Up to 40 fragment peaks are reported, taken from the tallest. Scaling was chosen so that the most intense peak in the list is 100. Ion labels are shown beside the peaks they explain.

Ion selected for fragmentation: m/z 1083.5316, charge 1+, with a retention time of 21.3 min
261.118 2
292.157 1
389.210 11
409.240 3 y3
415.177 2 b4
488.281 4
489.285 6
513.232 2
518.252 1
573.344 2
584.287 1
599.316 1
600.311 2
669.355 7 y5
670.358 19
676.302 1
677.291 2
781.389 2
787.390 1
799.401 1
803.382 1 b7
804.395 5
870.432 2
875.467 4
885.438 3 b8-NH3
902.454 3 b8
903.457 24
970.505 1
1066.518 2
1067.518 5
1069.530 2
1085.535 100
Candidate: DVAEPYKVY
ID confidence: 90%
Mods: none
Formula: C51H74N10O16
Precursor error: -3.8 ppm
Explained intensity: 9%
Cleavages seen: 4 of 8
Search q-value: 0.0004
From protein: Interferon regulatory factor 9 (IRF9, Q00978)
Protein positions: 104-112
Stretches of unproven order: D1-E4, P5-Y6

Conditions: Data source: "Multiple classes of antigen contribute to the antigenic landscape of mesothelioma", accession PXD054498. This sample is of Homo sapiens origin. Recorded for this sample: material: pleural effusion cells; clinical group: epithelioid malignant pleural mesothelioma; extract: HLA class I peptides (W6/32 immunoprecipitation). Data were acquired on peptides that had not been treated with a protease. Mass spectrometer: Bruker Daltonics timsTOF series.